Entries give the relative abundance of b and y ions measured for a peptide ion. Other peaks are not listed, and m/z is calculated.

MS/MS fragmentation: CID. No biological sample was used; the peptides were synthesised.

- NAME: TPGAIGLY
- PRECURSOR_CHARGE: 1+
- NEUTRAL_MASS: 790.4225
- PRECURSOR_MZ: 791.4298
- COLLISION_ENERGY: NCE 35
256.129|10 b3
295.165|30 y2
327.166|50 b4
352.187|10 y3
440.250|180 b5
465.271|50 y4
497.272|280 b6
593.329|150 y6
610.356|999 b7
690.382|50 y7

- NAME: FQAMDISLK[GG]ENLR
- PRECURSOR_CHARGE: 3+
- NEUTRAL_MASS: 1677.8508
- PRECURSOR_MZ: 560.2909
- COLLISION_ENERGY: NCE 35
175.119|30 y1
276.134|180 b2
288.203|20 y2
347.171|60 b3
387.217|100 y5^2+
402.246|50 y3
443.759|100 y6^2+
478.212|20 b4
487.275|90 y7^2+
531.289|200 y4
543.817|270 y8^2+
574.792|40 b9^2+
593.239|60 b5
601.330|60 y9^2+
639.313|30 b10^2+
666.851|170 y10^2+
696.335|20 b11^2+
702.369|999 y11^2+
706.323|30 b6
766.398|60 y12^2+
773.426|90 y5
793.355|20 b7
886.510|20 y6
906.439|10 b8
973.543|50 y7

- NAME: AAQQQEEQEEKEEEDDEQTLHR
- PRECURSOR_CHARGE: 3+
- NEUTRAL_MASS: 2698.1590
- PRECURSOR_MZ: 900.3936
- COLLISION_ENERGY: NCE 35
271.140|19 b3
312.178|113 y2
392.209|38 y6^2+
399.199|57 b4
425.262|94 y3
449.723|94 y7^2+
507.236|57 y8^2+
526.310|170 y4
527.257|94 b5
571.757|57 y9^2+
636.279|94 y10^2+
654.368|226 y5
656.300|75 b6
700.800|94 y11^2+
714.815|57 b12^2+
764.847|339 y12^2+
779.337|94 b13^2+
783.411|320 y6
785.342|113 b7
829.369|358 y13^2+
843.858|113 b14^2+
913.401|19 b8
957.919|189 y15^2+
958.885|170 b16^2+
1013.465|547 y8
1022.440|452 y16^2+
1023.406|189 b17^2+
1042.444|75 b9
1086.962|867 y17^2+
1137.959|38 b19^2+
1142.507|999 y9
1150.991|509 y18^2+
1171.486|132 b10
1194.501|38 b20^2+
1215.020|434 y19^2+
1263.031|452 b21^2+
1271.550|189 y10
1279.050|75 y20^2+
1299.581|38 b11
1400.592|57 y11
1428.624|57 b12
1528.687|19 y12
1557.666|38 b13
1801.736|19 b15
1916.763|19 b16

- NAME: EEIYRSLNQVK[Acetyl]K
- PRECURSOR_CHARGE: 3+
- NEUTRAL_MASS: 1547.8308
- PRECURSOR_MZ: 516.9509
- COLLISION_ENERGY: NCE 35
147.113|20 y1
259.092|30 b2
272.676|50 y4^2+
317.218|150 y2
329.698|350 y5^2+
372.177|70 b3
386.240|40 y6^2+
416.287|310 y3
429.756|70 y7^2+
446.232|20 b7^2+
503.254|20 b8^2+
507.806|909 y8^2+
544.345|260 y4
589.338|989 y9^2+
645.880|390 y10^2+
658.388|999 y5
701.870|20 b11^2+
710.401|10 y11^2+
771.472|20 y6
858.504|20 y7
1232.627|20 b10

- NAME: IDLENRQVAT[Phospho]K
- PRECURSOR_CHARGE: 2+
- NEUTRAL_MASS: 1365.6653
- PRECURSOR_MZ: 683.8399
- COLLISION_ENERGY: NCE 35
313.649|30 y5^2+
328.127|80 y2
342.202|20 b3
399.164|130 y3
435.227|10 b7^2+
448.721|40 y7^2+
471.245|60 b4
484.762|50 b8^2+
498.232|60 y4
513.242|50 y8^2+
569.784|999 y9^2+
585.288|310 b5
610.787|40 b10^2+
626.291|509 y5
627.298|80 y10^2+
741.389|80 b6
869.448|90 b7
896.435|80 y7
968.516|420 b8
1039.553|340 b9

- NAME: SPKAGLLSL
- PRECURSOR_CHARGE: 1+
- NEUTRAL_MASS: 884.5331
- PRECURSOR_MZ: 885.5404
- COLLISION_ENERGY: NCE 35
313.187|40 b3
384.224|70 b4
441.246|30 b5
554.330|350 b6
573.361|40 y6
667.414|999 b7
701.456|809 y7
754.446|539 b8
798.508|20 y8

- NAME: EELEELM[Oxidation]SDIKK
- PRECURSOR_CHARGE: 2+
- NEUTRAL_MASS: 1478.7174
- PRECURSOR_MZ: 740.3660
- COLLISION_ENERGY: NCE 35
259.092|250 b2
275.208|94 y2
372.177|156 b3
388.292|250 y3
425.739|31 y7^2+
490.260|94 y8^2+
501.219|94 b4
503.319|593 y4
554.781|94 y9^2+
590.351|312 y5
611.323|999 y10^2+
630.262|62 b5
667.313|125 b11^2+
675.845|156 y11^2+
850.470|500 y7
890.381|125 b7
977.413|219 b8
979.513|624 y8
1092.440|156 b9
1108.555|343 y9
1205.524|375 b10
1221.640|156 y10
1333.619|125 b11

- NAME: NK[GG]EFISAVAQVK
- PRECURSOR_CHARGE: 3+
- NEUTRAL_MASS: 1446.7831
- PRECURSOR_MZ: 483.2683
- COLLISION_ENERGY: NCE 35
147.113|20 y1
223.142|20 y4^2+
243.619|40 b3^2+
246.181|40 y2
272.676|150 y5^2+
308.195|140 y6^2+
351.711|529 y7^2+
357.188|120 b2
374.240|390 y3
408.253|130 y8^2+
417.211|270 b6^2+
445.277|999 y4
452.730|290 b7^2+
502.264|400 b8^2+
537.783|160 b9^2+
544.345|739 y5
546.308|110 y10^2+
601.812|140 b10^2+
615.382|310 y6
633.299|120 b4
651.346|160 b11^2+
667.377|90 y11^2+
702.414|410 y7
746.383|300 b5
815.499|20 y8
833.415|80 b6
904.452|120 b7

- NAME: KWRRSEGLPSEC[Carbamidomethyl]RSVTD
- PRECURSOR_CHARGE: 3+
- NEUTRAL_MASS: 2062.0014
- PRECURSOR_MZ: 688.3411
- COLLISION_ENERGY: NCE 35
235.092|125 y2
314.196|125 b4^2+
334.161|31 y3
357.712|125 b5^2+
369.166|31 y6^2+
421.193|62 y4
422.233|593 b6^2+
433.687|94 y7^2+
450.744|219 b7^2+
471.283|62 b3
477.203|94 y8^2+
507.286|531 b8^2+
525.730|468 y9^2+
555.812|62 b9^2+
577.294|406 y5
582.272|94 y10^2+
599.328|187 b10^2+
610.782|375 y11^2+
627.384|62 b4
663.849|999 b11^2+
718.820|125 y13^2+
737.325|812 y6
743.865|125 b12^2+
796.870|250 y14^2+
821.915|31 b13^2+
843.458|62 b6
866.367|312 y7
874.921|62 y15^2+
900.480|62 b7
953.399|406 y8
1013.564|62 b8
1050.452|967 y9
1163.536|94 y10
1220.558|312 y11
1349.600|31 y12
1436.632|62 y13

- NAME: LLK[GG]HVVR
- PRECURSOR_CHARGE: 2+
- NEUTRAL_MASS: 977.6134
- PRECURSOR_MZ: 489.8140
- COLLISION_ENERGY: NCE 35
175.119|240 y1
227.175|110 b2
255.661|20 y4^2+
274.187|200 y2
303.690|20 b4^2+
353.224|30 b5^2+
373.256|190 y3
376.730|999 y5^2+
433.272|739 y6^2+
469.313|569 b3
510.315|609 y4
606.372|110 b4
705.441|140 b5
752.453|500 y5
804.509|160 b6
865.537|40 y6

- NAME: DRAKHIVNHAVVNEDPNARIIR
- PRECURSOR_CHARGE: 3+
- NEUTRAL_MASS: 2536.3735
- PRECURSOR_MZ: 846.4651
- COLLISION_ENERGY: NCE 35
401.287|20 y3
420.264|999 y7^2+
477.778|60 y8^2+
542.299|10 y9^2+
571.812|40 b10^2+
621.347|50 b11^2+
670.881|30 b12^2+
698.389|10 y12^2+
727.902|20 b13^2+
733.907|10 y13^2+
792.424|50 b14^2+
802.437|150 y14^2+
820.479|40 b7
839.521|40 y7
859.458|10 y15^2+
908.992|30 y16^2+
934.522|10 b8
954.548|10 y8
965.534|40 y17^2+
1034.064|70 y18^2+
1069.054|10 b19^2+
1098.111|20 y19^2+
1125.596|30 b20^2+
1133.630|110 y20^2+
1182.138|110 b21^2+
1583.840|60 b14
1698.867|220 b15

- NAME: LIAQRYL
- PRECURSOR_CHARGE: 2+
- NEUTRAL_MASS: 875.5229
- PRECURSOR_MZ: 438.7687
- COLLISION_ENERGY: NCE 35
132.102|20 y1
227.175|290 b2
295.165|20 y2
298.213|40 b3
325.685|60 y5^2+
373.221|100 b6^2+
382.227|50 y6^2+
426.271|30 b4
451.266|40 y3
579.325|80 y4
582.372|20 b5
650.362|999 y5
745.436|80 b6
763.446|30 y6

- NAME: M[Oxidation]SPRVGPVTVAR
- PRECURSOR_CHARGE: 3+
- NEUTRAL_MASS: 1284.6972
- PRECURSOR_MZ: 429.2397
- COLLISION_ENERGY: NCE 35
173.116|12 y3^2+
175.119|49 y1
223.640|49 y4^2+
235.075|110 b2
244.618|24 b4^2+
246.156|61 y2
273.174|37 y5^2+
321.700|97 y6^2+
322.663|61 b6^2+
332.127|24 b3
345.224|122 y3
350.211|37 y7^2+
371.189|61 b7^2+
399.745|61 y8^2+
420.723|341 b8^2+
446.272|268 y4
471.247|61 b9^2+
477.796|12 y9^2+
488.229|24 b4
520.781|49 b10^2+
526.322|999 y10^2+
545.341|61 y5
556.300|24 b11^2+
569.838|280 y11^2+
587.297|49 b5
642.393|37 y6
644.318|73 b6
840.440|12 b8

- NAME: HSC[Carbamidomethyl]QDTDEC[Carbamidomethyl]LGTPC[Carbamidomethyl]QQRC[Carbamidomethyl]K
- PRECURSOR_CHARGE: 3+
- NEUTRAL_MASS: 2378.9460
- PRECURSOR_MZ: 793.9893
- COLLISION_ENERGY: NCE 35
385.129|55 b3
463.245|55 y3
487.169|55 b8^2+
488.726|462 y7^2+
513.187|74 b4
539.250|130 y8^2+
567.761|222 y9^2+
591.303|92 y4
623.727|74 b10^2+
624.303|111 y10^2+
628.214|259 b5
652.238|37 b11^2+
702.761|55 b12^2+
704.318|278 y11^2+
719.362|148 y5
729.262|130 b6
751.288|203 b13^2+
768.839|740 y12^2+
826.353|185 y13^2+
831.303|37 b14^2+
844.289|333 b7
876.877|537 y14^2+
879.392|55 y6
934.390|278 y15^2+
959.362|111 b16^2+
973.332|167 b8
976.445|795 y7
998.419|259 y16^2+
1037.412|111 b17^2+
1077.493|55 y8
1078.435|814 y17^2+
1117.427|130 b18^2+
1121.951|999 y18^2+
1133.362|185 b9
1134.514|278 y9
1246.446|111 b10
1247.598|74 y10
1303.468|92 b11
1404.516|92 b12
1536.672|37 y12